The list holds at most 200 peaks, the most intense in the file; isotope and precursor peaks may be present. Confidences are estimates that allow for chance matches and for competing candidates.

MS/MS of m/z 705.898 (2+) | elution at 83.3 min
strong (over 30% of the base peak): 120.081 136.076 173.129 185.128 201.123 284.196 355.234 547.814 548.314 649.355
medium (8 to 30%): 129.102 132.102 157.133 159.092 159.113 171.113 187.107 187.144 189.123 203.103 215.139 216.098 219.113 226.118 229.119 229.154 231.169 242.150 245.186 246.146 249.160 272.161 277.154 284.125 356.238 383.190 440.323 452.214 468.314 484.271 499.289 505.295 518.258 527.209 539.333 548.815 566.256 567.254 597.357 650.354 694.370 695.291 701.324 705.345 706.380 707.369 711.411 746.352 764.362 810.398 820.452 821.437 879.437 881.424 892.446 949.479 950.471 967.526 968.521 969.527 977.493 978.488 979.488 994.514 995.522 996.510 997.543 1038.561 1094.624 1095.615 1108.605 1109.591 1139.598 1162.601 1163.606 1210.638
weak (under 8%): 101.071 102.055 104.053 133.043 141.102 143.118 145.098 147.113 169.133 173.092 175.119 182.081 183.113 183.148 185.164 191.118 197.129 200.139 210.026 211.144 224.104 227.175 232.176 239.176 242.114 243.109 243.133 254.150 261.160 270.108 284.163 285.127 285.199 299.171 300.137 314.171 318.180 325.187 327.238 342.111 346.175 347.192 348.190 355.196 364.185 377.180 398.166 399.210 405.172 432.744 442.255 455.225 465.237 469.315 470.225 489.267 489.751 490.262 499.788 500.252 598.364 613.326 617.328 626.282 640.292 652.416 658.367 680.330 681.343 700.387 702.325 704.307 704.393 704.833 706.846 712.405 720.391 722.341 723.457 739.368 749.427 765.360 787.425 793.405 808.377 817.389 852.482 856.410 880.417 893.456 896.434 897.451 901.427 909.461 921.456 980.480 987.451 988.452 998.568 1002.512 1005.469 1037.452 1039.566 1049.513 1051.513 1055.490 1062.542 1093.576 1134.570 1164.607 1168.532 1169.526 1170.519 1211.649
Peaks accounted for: 102.055 is Imm-E, 132.102 is y1, 157.133 is a2, 185.128 is b2, 231.169 is y2, 284.125 is int(PAD), 284.196 is b3, 285.127 is int(PAD) iso1, 285.199 is b3 iso1, 314.171 is int(AIE), 327.238 is a4, 355.234 is b4, 356.238 is b4 iso1, 383.190 is int(PADV), 398.166 is int(NPAD), 440.323 is a5, 468.314 is b5, 469.315 is b5 iso1, 470.225 is int(PADVS), 597.357 is b6, 598.364 is b6 iso1, 694.370 is b7-NH3, 700.387 is y7, 711.411 is b7, 977.493 is b10-NH3, 994.514 is b10, 1038.561 is y10-H2O, 1039.566 is y10-H2O iso1, 1093.576 is b11, 1109.591 is y11-H2O, 1162.601 is b12-H2O, 1163.606 is b12-H2O iso1, 1164.607 is b12-H2O iso2
Candidates, best first:
#1 AIVAIENPADVSVI: confident
Modified residues: none | Share of listed intensity explained: 23% | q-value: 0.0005 | Observed mass: 1409.781 Da | Termini: one end was not made by the enzyme

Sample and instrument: Source species: Homo sapiens. Recorded for this sample: material: tracheal aspirate; clinical group: intubated premature infant with lung injury. Proteolysis was carried out with trypsin. Peptides were fragmented with HCD and the spectra were recorded on Q Exactive.